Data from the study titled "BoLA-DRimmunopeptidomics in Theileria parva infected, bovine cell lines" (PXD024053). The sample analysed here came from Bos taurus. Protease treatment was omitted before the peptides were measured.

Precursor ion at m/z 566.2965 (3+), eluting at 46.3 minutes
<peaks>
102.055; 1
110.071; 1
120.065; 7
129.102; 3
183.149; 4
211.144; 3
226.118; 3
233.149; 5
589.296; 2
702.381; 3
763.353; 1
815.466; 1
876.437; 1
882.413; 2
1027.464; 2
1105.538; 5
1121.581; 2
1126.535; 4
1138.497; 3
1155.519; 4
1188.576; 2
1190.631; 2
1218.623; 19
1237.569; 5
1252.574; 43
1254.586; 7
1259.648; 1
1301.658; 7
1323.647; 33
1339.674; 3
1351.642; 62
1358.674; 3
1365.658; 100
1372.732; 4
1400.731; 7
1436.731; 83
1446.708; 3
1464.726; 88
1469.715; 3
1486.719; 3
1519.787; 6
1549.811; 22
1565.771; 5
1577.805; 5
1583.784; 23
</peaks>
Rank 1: LPQSYLIHEHM(+15.99)VIT
How sure: 98%
Not ruled out: none close
Mods: oxidation on M11
Chemical formula: C77H121N19O22S
Calculated mass: 1695.8654 Da
Precursor error: +1.3 ppm
Intensity explained: 69%
Bond coverage: 10 of 13
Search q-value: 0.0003
Organism: Bos taurus
Neutral mass: 1695.868 Da
Peak identities: y1-H2O = 102.055, H immonium = 110.071, y1 = 120.065, a2 = 183.149, b2 = 211.144, int. PQ = 226.118, y2 = 233.149, b5 = 589.296, b6 = 702.381, b7 = 815.466, y7 = 882.413, a10 = 1190.631, b10 = 1218.623, b11-CH4SO = 1301.658, y11 = 1358.674, b11 = 1365.658, b12-CH4SO = 1400.731, a12 = 1436.731, b12-H2O = 1446.708, b12 = 1464.726, y12-NH3 = 1469.715, y12 = 1486.719, y13-CH4SO = 1519.787, a13 = 1549.811, y13-H2O = 1565.771, b13 = 1577.805, y13 = 1583.784